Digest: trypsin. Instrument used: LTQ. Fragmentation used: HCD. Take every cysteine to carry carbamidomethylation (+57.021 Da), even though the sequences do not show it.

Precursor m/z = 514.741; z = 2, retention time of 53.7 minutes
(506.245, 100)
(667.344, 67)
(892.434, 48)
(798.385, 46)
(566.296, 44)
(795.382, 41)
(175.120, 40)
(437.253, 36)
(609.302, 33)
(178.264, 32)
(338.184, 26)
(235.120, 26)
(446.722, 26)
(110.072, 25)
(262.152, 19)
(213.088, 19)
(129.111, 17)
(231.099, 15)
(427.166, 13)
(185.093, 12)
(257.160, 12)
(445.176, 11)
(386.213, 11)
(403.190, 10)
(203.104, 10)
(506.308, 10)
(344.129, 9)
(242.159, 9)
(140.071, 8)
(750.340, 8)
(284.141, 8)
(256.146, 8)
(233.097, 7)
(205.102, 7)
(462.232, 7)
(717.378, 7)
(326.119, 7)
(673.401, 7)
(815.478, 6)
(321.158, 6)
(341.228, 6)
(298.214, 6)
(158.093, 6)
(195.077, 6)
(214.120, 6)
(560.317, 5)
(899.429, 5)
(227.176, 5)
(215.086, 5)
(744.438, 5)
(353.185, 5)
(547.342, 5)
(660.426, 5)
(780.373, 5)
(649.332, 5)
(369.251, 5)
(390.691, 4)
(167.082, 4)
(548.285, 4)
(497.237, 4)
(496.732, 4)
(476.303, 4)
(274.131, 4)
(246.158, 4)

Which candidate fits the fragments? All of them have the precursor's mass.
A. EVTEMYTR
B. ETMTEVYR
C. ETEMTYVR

Candidate B: ETMTEVYR. Counting the matched b and y ions gives 2 for A, 8 for B and 5 for C.

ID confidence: very high
Peak labels: {"y1-17": 158.093, "y1": 175.120, "a2": 203.104, "b2-18": 213.088, "b2": 231.099, "y2-17": 321.158, "y2": 338.184, "b3-18": 344.129, "y6-18(2+)": 390.691, "y3": 437.253, "b4-18": 445.176, "y4-18": 548.285, "y4": 566.296, "y5-18": 649.332, "y5": 667.344, "y6-18": 780.373, "y6": 798.385, "y7": 899.429}